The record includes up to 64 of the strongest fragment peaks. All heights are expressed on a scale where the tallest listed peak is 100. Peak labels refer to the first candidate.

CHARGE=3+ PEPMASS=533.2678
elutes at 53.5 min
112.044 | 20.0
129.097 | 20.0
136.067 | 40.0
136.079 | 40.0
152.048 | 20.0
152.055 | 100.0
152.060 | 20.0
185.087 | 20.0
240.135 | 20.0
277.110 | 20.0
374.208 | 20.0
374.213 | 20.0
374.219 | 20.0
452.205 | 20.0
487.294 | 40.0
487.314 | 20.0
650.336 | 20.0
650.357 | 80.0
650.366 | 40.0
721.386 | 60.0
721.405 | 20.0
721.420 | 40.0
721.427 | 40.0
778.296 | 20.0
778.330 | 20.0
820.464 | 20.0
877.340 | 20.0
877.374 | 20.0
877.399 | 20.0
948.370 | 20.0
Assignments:
  136.079 imm Y
  374.213 y3
  487.294 y4
  650.366 y5
  721.405 y6
  778.296 b8
  820.464 y7
  877.374 b9
Candidate sequences:
1. YADGEGGQVAYIAQR | 0.90
Modified residues: none
Elemental formula: C69H104N20O24
Monoisotopic mass: 1596.7532 Da
Error: +17.7 ppm
Share of listed intensity explained: 24%
Bonds covered: 5 of 14
Source protein: cGMP-dependent protein kinase (CHLRE_12g493250v5, A8JDQ7)
Organism: Chlamydomonas reinhardtii
Residues the ladder does not order: Y1-Q8, A13-R15

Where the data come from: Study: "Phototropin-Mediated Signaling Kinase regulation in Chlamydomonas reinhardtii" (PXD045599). Species of origin: Chlamydomonas reinhardtii. Proteolysis was carried out with trypsin. Instrument = TripleTOF 5600.